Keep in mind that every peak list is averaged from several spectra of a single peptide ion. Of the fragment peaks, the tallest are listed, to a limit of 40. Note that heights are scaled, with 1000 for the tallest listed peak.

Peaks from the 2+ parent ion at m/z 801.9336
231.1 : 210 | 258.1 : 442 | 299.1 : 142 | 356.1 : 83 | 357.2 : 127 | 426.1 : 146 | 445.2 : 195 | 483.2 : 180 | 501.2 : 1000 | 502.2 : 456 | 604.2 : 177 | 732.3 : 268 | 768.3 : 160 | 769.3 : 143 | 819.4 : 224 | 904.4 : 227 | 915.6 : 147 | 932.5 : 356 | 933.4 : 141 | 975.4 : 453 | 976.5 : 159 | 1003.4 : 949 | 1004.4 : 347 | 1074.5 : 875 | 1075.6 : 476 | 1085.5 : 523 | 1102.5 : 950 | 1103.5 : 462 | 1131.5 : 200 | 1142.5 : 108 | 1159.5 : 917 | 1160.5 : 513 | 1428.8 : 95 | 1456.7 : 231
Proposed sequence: RGYNIQSLAVGPAEK (confidence 0.99)
Mods: none | Monoisotopic mass: 1601.8526 Da | Order not shown by the fragments: R1-I5, P12-E14
Fragment annotation:
y2-H2O 258.1
y4-H2O 426.1
y5-H2O 483.2
y5 501.2
y5 13C 502.2
b5 604.2
b6 732.3
b7 819.4
a8 904.4
b8 932.5
b8 13C 933.4
b9 1003.4
b9 13C 1004.4
b10-NH3 1085.5
b10 1102.5
b10 13C 1103.5
a11 1131.5
b11-NH3 1142.5
b11 1159.5
b11 13C 1160.5
b14 1456.7

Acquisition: The sample was sourced from Zea mays. Fragmentation by HCD. Fragment masses are of low resolution, good to about 0.5 m/z.